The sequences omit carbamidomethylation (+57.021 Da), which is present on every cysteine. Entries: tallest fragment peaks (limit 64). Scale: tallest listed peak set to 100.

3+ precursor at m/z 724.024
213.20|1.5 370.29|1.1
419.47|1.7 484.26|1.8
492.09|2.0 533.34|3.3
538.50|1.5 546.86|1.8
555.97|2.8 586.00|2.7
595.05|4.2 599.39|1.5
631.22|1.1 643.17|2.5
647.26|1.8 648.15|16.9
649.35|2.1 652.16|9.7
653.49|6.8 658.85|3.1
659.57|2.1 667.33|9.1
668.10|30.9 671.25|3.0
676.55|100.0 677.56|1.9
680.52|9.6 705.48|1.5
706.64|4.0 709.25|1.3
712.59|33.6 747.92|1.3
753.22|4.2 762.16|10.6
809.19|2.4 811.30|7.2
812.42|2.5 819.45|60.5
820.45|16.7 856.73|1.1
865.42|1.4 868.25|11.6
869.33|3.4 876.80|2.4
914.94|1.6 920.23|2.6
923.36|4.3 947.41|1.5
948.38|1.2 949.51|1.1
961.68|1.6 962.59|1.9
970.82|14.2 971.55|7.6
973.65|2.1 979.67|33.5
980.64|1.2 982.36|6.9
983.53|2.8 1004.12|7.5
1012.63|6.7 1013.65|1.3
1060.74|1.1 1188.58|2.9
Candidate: VIIDLHGAPGSQNGYDNSGQK
Reliability: 99%
Modifications: none | Chemical formula: C92H144N28O33 | Calculated mass: 2169.0451 Da | Matched intensity: 67% | Bonds covered: 11 of 20 | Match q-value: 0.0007 | Source protein: Glycoside hydrolase family 5 protein (M408DRAFT_327240, A0A0C2XSA6) | Organism: Serendipita vermifera | Order not shown by the fragments: V1-I2, I3-A8, P9-G10, N17-S18, G19-Q20
Identified fragments: y5 (533.34) | y10²⁺ (555.97) | b12²⁺ (595.05) | y6 (648.15) | b13²⁺ (652.16) | y19³⁺ (653.49) | y13-H2O²⁺ (667.33) | b14-H2O²⁺ (671.25) | y13²⁺ (676.55) | b14²⁺ (680.52) | b15²⁺ (762.16) | y7 (811.30) | y7 M+1 (812.42) | b8 or b16²⁺ (819.45) | y8 (868.25) | y8 M+1 (869.33) | b18²⁺ (920.23) | y19-H2O²⁺ or y19-NH3²⁺ (970.82) | b10 (973.65) | y19²⁺ (979.67) | y9 (982.36) | y9 M+1 (983.53) | b20²⁺ (1012.63) | b12 (1188.58)

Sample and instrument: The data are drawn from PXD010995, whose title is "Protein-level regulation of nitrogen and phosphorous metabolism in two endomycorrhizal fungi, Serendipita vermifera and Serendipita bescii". This sample is of Serendipita vermifera MAFF 305830 origin. Cleavage enzyme: trypsin. Expect fragment mass errors of up to 0.5 m/z.